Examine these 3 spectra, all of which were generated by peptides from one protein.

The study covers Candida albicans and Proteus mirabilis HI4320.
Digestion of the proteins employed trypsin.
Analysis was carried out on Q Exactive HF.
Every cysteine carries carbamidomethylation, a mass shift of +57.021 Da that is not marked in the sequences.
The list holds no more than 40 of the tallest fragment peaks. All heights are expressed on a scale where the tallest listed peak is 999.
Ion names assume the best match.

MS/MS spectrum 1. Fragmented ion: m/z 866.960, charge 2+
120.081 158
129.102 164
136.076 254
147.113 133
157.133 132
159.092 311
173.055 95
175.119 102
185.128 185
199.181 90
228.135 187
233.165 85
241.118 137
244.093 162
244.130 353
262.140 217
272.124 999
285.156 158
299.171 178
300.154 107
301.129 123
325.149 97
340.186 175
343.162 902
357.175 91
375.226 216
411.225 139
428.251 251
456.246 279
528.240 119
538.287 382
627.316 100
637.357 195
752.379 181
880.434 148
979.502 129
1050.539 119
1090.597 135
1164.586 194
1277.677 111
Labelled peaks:
b3	272.124
b4	343.162
y4	538.287
a3	244.130
b5	456.246
immonium Y	136.076
a5	428.251
y2	262.140
y3	375.226
y5	637.357
y10	1164.586
internal IN	228.135
internal AL	185.128
y6	752.379
internal INA	299.171
y1-18	129.102
internal QD	244.093
internal NAV	285.156
y7	880.434
y1	147.113
internal AL-28	157.133
y8	979.502
y9	1050.539
y11	1277.677
b4-18	325.149
b2	173.055
Sequence: DGVALINAVQDVYLDK - very high

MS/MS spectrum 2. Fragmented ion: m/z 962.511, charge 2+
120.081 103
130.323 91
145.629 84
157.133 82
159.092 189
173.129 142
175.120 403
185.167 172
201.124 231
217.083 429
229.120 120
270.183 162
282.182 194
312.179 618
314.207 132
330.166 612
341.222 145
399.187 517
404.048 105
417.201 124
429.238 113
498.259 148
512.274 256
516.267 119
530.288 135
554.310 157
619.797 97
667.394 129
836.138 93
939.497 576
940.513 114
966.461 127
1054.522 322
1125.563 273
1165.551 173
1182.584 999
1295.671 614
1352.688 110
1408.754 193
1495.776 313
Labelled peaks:
y11	1182.584
y2	312.179
y12	1295.671
b3	330.166
y8	939.497
b2	217.083
y1	175.120
y9	1054.522
y14	1495.776
y10	1125.563
internal SL	201.124
y13	1408.754
y11-17	1165.551
y4	554.310
b5-18	498.259
internal SL-28	173.129
internal SLL	314.207
y5	667.394
internal DI	229.120
b5	516.267
b4	429.238
b14-18	1352.688
Sequence: TDIVSLLGADANSLLEHR - very high

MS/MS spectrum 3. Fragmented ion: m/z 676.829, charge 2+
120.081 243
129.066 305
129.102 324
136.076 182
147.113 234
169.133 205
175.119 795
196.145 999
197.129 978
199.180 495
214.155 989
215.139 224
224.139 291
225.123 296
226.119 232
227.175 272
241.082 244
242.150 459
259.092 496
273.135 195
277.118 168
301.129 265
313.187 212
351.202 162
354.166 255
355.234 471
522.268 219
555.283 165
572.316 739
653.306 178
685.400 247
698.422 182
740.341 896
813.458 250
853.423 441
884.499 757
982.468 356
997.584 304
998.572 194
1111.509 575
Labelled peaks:
a2	214.155
y6	740.341
y1	175.119
y9	1111.509
b2	242.150
y7	853.423
y8	982.468
b2-17	225.123
b2-18	224.139
b3-17	354.166
immonium F	120.081
y4	522.268
y5	653.306
Sequence: QIEEISMAFER - very high
Apparently also in the isolation window: LLQIAQLPQATR, charge 2, m/z 676.41; its peaks: b2 227.175, b3 355.234, y5 572.316, y6 685.400, y7 813.458, y8 884.499, y9 997.584

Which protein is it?
Fructose-bisphosphate aldolase class 1 (fbaB, B4EYA6, Proteus mirabilis).

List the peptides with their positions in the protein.
TDIVSLLGADANSLLEHR (2-19), QIEEISMAFER (178-188), DGVALINAVQDVYLDK (329-344).

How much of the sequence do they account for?
That is 45 of 349 residues, so 13%.